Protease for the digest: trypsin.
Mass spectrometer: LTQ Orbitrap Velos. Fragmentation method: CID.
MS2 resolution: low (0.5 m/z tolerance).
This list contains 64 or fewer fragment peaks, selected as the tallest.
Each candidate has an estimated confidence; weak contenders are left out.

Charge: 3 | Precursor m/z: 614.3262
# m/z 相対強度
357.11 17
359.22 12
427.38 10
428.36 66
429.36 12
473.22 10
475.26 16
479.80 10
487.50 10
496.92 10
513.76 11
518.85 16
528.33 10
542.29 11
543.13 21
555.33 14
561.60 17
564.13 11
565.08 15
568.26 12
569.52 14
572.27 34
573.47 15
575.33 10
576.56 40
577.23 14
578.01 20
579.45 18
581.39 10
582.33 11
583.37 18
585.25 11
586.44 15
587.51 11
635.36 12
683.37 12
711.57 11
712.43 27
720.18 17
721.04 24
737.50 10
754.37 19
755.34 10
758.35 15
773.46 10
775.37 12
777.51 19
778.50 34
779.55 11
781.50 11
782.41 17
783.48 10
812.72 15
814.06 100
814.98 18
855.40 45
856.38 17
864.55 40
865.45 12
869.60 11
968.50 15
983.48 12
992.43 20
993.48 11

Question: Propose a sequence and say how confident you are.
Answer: ITADQALK[Label:13C(6)15N(2)]HPWVC[Carbamidomethyl]QR[Label:13C(6)15N(4)] - 99%

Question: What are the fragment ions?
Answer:
- 428.36: y6++
- 473.22: y3
- 496.92: y7++
- 542.29: b10++
- 565.08: y8++
- 572.27: y4
- 573.47: y4 13C
- 635.36: b11++
- 721.04: y11++
- 758.35: y5
- 778.50: y12++
- 814.06: y13++
- 855.40: y6
- 856.38: y6 13C
- 864.55: y14++
- 992.43: y7
- 993.48: y7 13C

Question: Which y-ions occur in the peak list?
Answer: y3, y4, y5, y6, y7, y8, y11, y12, y13 and y14.

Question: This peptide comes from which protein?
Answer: Calcium/calmodulin-dependent protein kinase type II subunit gamma (CAMK2G, Q13555), residues 261 to 275.

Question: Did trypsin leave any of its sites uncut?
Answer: There are none.